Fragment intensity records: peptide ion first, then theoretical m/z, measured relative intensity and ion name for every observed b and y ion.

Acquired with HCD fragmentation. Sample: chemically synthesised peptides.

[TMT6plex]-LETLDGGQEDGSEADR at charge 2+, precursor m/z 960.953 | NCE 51
175.1190 <1000> (y1) | 290.1459 <70> (y2) | 343.2543 <470> (b1) | 361.1830 <170> (y3) | 472.2969 <540> (b2)
490.2256 <30> (y4) | 573.3445 <240> (b3) | 577.2576 <20> (y5) | 634.2791 <190> (y6) | 686.4286 <60> (b4)
749.3060 <20> (y7) | 801.4556 <140> (b5) | 858.4770 <40> (b6) | 915.4985 <30> (b7)

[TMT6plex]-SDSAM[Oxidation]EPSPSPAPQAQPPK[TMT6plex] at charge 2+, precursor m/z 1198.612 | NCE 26
317.2022 <10> (b1) | 376.2757 <190> (y1) | 432.2292 <110> (b2) | 473.3285 <70> (y2) | 519.2612 <30> (b3)
570.3813 <1000> (y3) | 590.2983 <50> (b4) | 673.8851 <10> (y11(2+)) | 698.4398 <70> (y4) | 737.3337 <50> (b5)
765.9275 <30> (y13(2+)) | 769.4769 <50> (y5) | 866.3763 <210> (b6) | 963.4291 <20> (b7) | 994.5883 <220> (y7)
1050.4611 <100> (b8) | 1065.6254 <10> (y8) | 1162.6782 <110> (y9) | 1234.5459 <90> (b10) | 1249.7102 <10> (y10)
1346.7629 <80> (y11) | 1402.6357 <120> (b12) | 1433.7950 <10> (y12) | 1530.8478 <100> (y13) | 1627.7471 <20> (b14)
1659.8904 <10> (y14) | 1698.7842 <30> (b15) | 1826.8428 <120> (b16)

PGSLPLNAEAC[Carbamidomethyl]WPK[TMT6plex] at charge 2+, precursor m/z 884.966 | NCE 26
155.0815 <40> (b2) | 242.1135 <280> (b3) | 355.1976 <280> (b4) | 376.2757 <210> (y1) | 452.2504 <50> (b5)
473.3285 <1000> (y2) | 565.3344 <100> (b6) | 659.4078 <260> (y3) | 679.3774 <60> (b7) | 707.8712 <580> (y10(2+))
750.4145 <80> (b8) | 764.4132 <80> (y11(2+)) | 807.9292 <30> (y12(2+)) | 819.4385 <310> (y4) | 836.4399 <20> (y13(2+))
879.4570 <80> (b9) | 890.4756 <340> (y5) | 950.4942 <50> (b10) | 1019.5182 <340> (y6) | 1090.5553 <260> (y7)
1110.5248 <40> (b11) | 1204.5983 <190> (y8) | 1296.6041 <60> (b12) | 1317.6823 <60> (y9) | 1414.7350 <570> (y10)
1614.8511 <70> (y12)

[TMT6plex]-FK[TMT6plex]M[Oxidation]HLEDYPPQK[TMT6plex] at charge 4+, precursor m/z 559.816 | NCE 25
301.1972 <120> (y3(2+)) | 349.7236 <1000> (y4(2+)) | 376.2757 <120> (y1) | 377.8965 <10> (b5(3+)) | 420.9107 <50> (b6(3+))
431.2552 <20> (y5(2+)) | 459.2530 <330> (b7(3+)) | 504.3343 <60> (y2) | 509.7990 <50> (b4(2+)) | 513.6074 <370> (b8(3+))
545.9584 <360> (b9(3+)) | 566.3411 <50> (b5(2+)) | 601.3871 <770> (y3) | 630.8624 <20> (b6(2+)) | 688.3759 <400> (b7(2+))
698.4398 <160> (y4) | 769.9075 <980> (b8(2+)) | 818.4339 <10> (b9(2+)) | 861.5032 <10> (y5)

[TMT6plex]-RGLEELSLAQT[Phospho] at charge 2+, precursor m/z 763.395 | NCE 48
386.2713 <190> (b1) | 407.7346 <1000> (b5(2+)) | 443.2928 <50> (b2) | 464.2767 <240> (b6(2+)) | 507.7927 <300> (b7(2+))
556.3768 <80> (b3) | 685.4194 <250> (b4) | 814.4620 <410> (b5) | 927.5461 <140> (b6) | 1014.5781 <160> (b7)

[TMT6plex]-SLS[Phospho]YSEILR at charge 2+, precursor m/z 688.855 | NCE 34
175.1190 <1000> (y1) | 288.2030 <160> (y2) | 317.2022 <390> (b1) | 401.2871 <520> (y3) | 430.2863 <260> (b2)
617.3617 <190> (y5) | 780.4250 <330> (y6) | 976.4226 <70> (b6) | 1089.5067 <40> (b7)

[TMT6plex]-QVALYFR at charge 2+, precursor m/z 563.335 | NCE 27
175.1190 <1000> (y1) | 322.1874 <90> (y2) | 358.2288 <600> (b1) | 457.2972 <220> (b2) | 485.2507 <70> (y3)
528.3343 <300> (b3) | 598.3348 <80> (y4) | 641.4184 <590> (b4) | 669.3719 <200> (y5) | 768.4403 <320> (y6)
804.4817 <550> (b5) | 951.5501 <290> (b6)

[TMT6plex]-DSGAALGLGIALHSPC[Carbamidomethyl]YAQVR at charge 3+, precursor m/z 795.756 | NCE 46
175.1190 <170> (y1) | 274.1874 <30> (y2) | 345.1971 <120> (b1) | 432.2292 <60> (b2) | 473.2831 <40> (y4)
489.2506 <150> (b3) | 560.2878 <590> (b4) | 631.3249 <1000> (b5) | 636.3464 <70> (y5) | 744.4089 <380> (b6)
796.3770 <50> (y6) | 801.4304 <960> (b7) | 893.4298 <340> (y7) | 914.5145 <210> (b8) | 971.5359 <520> (b9)
980.4619 <230> (y8) | 1084.6200 <80> (b10) | 1117.5208 <90> (y9) | 1155.6571 <50> (b11) | 1230.6049 <20> (y10)
1268.7412 <10> (b12) | 1301.6420 <30> (y11)

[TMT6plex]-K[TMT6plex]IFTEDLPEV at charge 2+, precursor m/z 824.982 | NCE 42
247.1288 <40> (y2) | 344.1816 <180> (y3) | 539.3391 <120> (b5(2+)) | 587.4281 <220> (b1) | 596.8525 <1000> (b6(2+))
653.3946 <30> (b7(2+)) | 700.5121 <70> (b2) | 847.5806 <50> (b3) | 948.6282 <30> (b4) | 1077.6709 <40> (b5)
1192.6978 <250> (b6)

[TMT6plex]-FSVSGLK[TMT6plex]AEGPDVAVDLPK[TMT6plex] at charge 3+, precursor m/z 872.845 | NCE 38
376.2757 <250> (y1) | 377.2386 <150> (b1) | 436.2762 <20> (y6(2+)) | 464.2707 <150> (b2) | 473.3285 <1000> (y2)
563.3391 <90> (b3) | 586.4125 <480> (y3) | 589.3709 <170> (b7(2+)) | 624.8895 <110> (b8(2+)) | 650.3711 <60> (b4)
689.4108 <300> (b9(2+)) | 701.4395 <150> (y4) | 707.3926 <50> (b5) | 717.9215 <110> (b10(2+)) | 800.5079 <80> (y5)
820.4766 <60> (b6) | 823.9614 <500> (b12(2+)) | 871.5450 <90> (y6) | 873.4955 <510> (b13(2+)) | 899.0297 <20> (y13(2+))
909.0141 <140> (b14(2+)) | 958.5483 <30> (b15(2+)) | 970.6135 <70> (y7) | 984.0825 <20> (y15(2+)) | 1016.0618 <240> (b16(2+))
1027.5985 <30> (y16(2+)) | 1072.6038 <30> (b17(2+)) | 1085.6404 <10> (y8) | 1120.6488 <20> (y18(2+)) | 1121.1302 <30> (b18(2+))
1177.7345 <20> (b7) | 1182.6931 <20> (y9) | 1239.7146 <40> (y10) | 1248.7716 <10> (b8) | 1377.8142 <20> (b9)
1439.7943 <10> (y12)

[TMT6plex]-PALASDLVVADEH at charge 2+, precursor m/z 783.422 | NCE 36
156.0768 <1000> (y1) | 285.1194 <200> (y2) | 398.2601 <190> (b2) | 400.1463 <160> (y3) | 471.1834 <180> (y4)
511.3441 <250> (b3) | 570.2518 <90> (y5) | 582.3813 <190> (b4) | 669.4133 <70> (b5) | 782.4043 <20> (y7)
784.4402 <810> (b6) | 897.5243 <530> (b7) | 996.5927 <350> (b8) | 1095.6611 <110> (b9) | 1166.6982 <30> (b10)
1281.7252 <100> (b11) | 1410.7678 <30> (b12)

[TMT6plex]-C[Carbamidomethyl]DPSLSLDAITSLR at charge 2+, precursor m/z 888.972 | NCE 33
175.1190 <120> (y1) | 390.2009 <120> (b1) | 505.2278 <1000> (b2) | 660.4039 <360> (y6) | 802.3967 <80> (b5)
888.5149 <960> (y8) | 975.5469 <40> (y9) | 1117.5397 <160> (b8) | 1272.7158 <440> (y12)